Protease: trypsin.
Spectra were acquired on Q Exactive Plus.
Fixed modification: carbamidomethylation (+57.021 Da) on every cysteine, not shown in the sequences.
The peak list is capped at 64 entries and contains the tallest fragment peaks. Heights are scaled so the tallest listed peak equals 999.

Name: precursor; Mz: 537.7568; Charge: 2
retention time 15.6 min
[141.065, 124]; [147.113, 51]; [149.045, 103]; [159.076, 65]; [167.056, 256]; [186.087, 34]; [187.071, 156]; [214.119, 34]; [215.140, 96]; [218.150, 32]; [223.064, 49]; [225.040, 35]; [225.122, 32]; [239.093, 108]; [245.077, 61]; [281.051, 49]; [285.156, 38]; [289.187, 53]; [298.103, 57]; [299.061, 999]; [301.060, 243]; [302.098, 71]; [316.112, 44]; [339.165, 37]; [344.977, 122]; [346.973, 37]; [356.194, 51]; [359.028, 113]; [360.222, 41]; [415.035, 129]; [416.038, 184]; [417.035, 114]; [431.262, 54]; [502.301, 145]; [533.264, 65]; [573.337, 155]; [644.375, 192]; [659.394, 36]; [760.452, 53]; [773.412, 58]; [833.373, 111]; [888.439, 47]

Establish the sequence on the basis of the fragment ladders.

The uncharged mass of the precursor at m/z 537.7568 (2+) is 1073.499 Da.

y fragments, read from the C-terminus, starting with one water and one proton (19.018):
y1 147.113: +128.095 = K
y2 218.150: +71.037 = A
y3 289.187: +71.037 = A
y4 360.222: +71.035 = A
y5 431.262: +71.040 = A
y6 502.301: +71.039 = A
y7 573.337: +71.036 = A
y8 644.375: +71.038 = A
y9 773.412: +129.037 = E
y10 888.439: +115.027 = D
The last y ion falls 186.07 short of MH+, which corresponds to a gap (could be W, or A + D, or E + G, in either order)

b series, N-terminal end first, starting from the mass of a proton (1.007):
b ion 187.071: +186.064 = a gap (could be W, or A + D, or E + G, in either order)
b ion 302.098: +115.027 = D

That gives {186.064}DEAAAAAAAK; these steps do not settle the rest.

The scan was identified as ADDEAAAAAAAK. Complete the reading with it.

186.064: AD, 186.064 by calculation
The whole peptide comes to 1073.499 Da, against 1073.499 measured.

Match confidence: firm, 99%
Peak labels:
  147.113 y1
  159.076 a2
  187.071 b2
  214.119 int. AAA
  218.150 y2
  285.156 int. AAAA
  289.187 y3
  298.103 int. DEA-H2O
  302.098 b3
  316.112 int. DEA
  360.222 y4
  431.262 y5
  502.301 y6
  573.337 y7
  644.375 y8
  773.412 y9
  888.439 y10